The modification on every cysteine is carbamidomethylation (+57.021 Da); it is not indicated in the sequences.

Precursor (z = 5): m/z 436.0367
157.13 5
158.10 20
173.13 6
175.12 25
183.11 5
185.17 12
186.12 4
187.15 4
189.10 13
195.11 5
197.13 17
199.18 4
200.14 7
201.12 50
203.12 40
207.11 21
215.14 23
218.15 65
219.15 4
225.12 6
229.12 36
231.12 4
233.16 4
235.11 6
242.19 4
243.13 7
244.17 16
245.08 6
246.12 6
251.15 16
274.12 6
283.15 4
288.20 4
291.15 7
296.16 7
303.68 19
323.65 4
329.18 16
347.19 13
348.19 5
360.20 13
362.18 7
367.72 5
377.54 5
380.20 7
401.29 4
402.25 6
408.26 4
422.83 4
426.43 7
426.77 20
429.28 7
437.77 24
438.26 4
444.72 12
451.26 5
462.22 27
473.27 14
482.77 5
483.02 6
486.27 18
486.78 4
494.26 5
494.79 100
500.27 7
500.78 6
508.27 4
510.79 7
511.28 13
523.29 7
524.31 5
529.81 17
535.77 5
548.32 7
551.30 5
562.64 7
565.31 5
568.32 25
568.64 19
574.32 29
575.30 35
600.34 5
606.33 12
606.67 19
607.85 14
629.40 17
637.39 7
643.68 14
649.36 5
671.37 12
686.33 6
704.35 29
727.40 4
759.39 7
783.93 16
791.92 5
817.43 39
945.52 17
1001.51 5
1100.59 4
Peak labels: 347.19 y3 +AEK | 462.22 y4 +D | 575.30 y5 +L | 704.35 y6 +E | 817.43 y7 +L | 945.52 y8 +K | 473.27 y8^2+ | 529.81 y9^2+ +I | 607.85 y11^2+ +GV | 451.26 y12^3+ +H | 783.93 y14^2+ +TN | 568.64 y15^3+ +H | 606.33 y16^3+ +L | 649.36 y17^3+ +E | 231.12 b2 +MV | 329.18 y3-H2O | 686.33 y6-H2O | 203.12 a2 | 606.67 y16^3+ isotope
Top candidate: MVELHTNHGVIKLELDAEK
Estimated probability: 0.85
Lower-ranked matches: MVELHTNHGVIKLELDEAK (confidence 0.15)
Chemical formula: C95H158N26O30S
Calculated mass: 2175.1358 Da
Error: +5.2 ppm
Share of listed intensity explained: 27%
Bond coverage: 13 of 18
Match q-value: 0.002

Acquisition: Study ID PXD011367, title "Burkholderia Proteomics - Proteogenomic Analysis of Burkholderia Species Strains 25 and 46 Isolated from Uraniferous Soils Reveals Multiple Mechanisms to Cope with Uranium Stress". This sample is of Burkholderia sp. H5.7(2011) origin. Digestion of the proteins employed trypsin. Acquisition instrument: Q Exactive.